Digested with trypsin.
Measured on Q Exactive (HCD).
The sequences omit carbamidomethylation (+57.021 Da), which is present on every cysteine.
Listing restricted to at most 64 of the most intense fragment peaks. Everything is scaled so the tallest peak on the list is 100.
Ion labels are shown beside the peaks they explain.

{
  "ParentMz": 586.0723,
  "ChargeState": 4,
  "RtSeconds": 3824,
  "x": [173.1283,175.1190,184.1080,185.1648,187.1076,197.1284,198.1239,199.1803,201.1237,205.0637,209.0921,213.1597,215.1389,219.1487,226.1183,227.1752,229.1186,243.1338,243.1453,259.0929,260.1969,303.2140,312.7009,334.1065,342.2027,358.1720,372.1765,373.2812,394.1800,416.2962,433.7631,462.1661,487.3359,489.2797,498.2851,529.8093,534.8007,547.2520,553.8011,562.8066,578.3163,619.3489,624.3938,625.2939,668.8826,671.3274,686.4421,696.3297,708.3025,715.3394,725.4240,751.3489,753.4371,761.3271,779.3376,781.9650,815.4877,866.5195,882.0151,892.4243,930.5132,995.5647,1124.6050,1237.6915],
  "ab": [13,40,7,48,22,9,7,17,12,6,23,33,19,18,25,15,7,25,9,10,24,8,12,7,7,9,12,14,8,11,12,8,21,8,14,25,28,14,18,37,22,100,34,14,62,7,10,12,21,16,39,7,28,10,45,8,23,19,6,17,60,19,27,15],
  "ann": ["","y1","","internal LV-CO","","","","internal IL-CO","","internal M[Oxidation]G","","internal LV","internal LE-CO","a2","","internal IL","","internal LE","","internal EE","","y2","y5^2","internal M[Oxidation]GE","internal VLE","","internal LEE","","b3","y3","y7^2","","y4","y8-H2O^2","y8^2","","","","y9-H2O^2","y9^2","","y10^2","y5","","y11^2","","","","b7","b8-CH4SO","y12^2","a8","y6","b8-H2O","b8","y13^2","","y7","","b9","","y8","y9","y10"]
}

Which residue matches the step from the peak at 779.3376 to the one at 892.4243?
Here the gap is 113.0867, a match for leucine or isoleucine (L/I) with its residue mass of 113.0841.

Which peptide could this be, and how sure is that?
#1 FVM[Oxidation]GEGAAILVLEELEHALKR, very high